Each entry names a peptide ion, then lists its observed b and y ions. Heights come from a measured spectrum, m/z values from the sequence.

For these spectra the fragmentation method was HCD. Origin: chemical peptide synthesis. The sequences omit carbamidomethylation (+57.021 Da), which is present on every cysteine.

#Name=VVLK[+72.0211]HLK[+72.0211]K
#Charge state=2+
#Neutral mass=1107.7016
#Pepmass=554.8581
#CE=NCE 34
Mass                 RelativeIntensity    Ion
147.113              68                   y1
199.144              44                   b2
312.228              6                    b3
347.229              29                   y2
399.248              9                    y5++
455.790              33                   y6++
460.313              20                   y3
505.324              23                   y7++
597.372              54                   y4
649.403              4                    b5
762.487              6                    b6
797.488              42                   y5
910.572              100                  y6
962.603              4                    b7
1009.640             18                   y7

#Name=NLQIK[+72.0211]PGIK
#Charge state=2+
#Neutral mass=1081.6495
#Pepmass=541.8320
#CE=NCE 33
Mass                 RelativeIntensity    Ion
147.113              7                    y1
228.134              7                    b2
260.197              3                    y2
317.218              6                    y3
356.193              10                   b3
414.271              100                  y4
727.471              14                   y6

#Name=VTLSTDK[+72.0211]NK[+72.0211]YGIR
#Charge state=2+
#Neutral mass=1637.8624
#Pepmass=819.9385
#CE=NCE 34
Mass                 RelativeIntensity    Ion
175.119              27                   y1
201.123              34                   b2
288.203              6                    y2
314.207              3                    b3
345.224              32                   y3
401.239              3                    b4
508.288              35                   y4
511.785              3                    y7++
617.314              1                    b6
619.822              3                    y9++
663.338              2                    y10++
708.404              19                   y5
822.447              40                   y6
931.473              1                    b8
1022.563             52                   y7
1131.589             2                    b9
1137.590             50                   y8
1238.638             53                   y9
1325.670             100                  y10
1438.754             30                   y11
1539.801             6                    y12

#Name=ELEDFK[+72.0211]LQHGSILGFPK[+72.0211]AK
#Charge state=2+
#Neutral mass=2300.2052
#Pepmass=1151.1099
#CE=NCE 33
Mass                 RelativeIntensity    Ion
147.113              8                    y1
218.150              9                    y2
243.134              4                    b2
372.177              2                    b3
418.266              12                   y3
487.203              5                    b4
515.319              100                  y4
634.272              6                    b5
662.387              8                    y5
719.409              20                   y6
734.420              2                    y13++
832.493              11                   y7
834.388              10                   b6
834.478              4                    y14++
908.012              4                    y15++
945.577              2                    y8
947.472              4                    b7
965.525              3                    y16++
1032.609             6                    y9
1089.630             20                   y10
1212.589             10                   b9
1226.689             20                   y11
1269.611             5                    b10
1354.748             4                    y12
1356.643             9                    b11
1467.832             9                    y13
1469.727             5                    b12
1582.811             8                    b13
1639.833             7                    b14
1667.948             2                    y14
1786.901             12                   b15

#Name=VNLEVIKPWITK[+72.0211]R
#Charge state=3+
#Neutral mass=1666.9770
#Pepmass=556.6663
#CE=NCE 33
Mass                 RelativeIntensity    Ion
175.119              5                    y1
214.119              29                   b2
327.203              4                    b3
375.235              1                    y2
436.753              12                   y6++
456.245              5                    b4
476.283              8                    y3
500.801              16                   y7++
557.343              3                    y8++
589.367              6                    y4
606.877              4                    y9++
671.398              11                   y10++
727.940              10                   y11++
775.446              8                    y5
784.962              7                    y12++
872.499              100                  y6
1000.594             16                   y7
1113.678             8                    y8
1212.746             3                    y9
1341.789             1                    y10

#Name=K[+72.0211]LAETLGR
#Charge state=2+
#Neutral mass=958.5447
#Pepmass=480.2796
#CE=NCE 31
Mass                 RelativeIntensity    Ion
175.119              32                   y1
232.140              7                    y2
314.207              15                   b2
345.224              4                    y3
385.245              21                   b3
446.272              18                   y4
514.287              1                    b4
575.315              22                   y5
615.335              2                    b5
646.352              100                  y6
759.436              20                   y7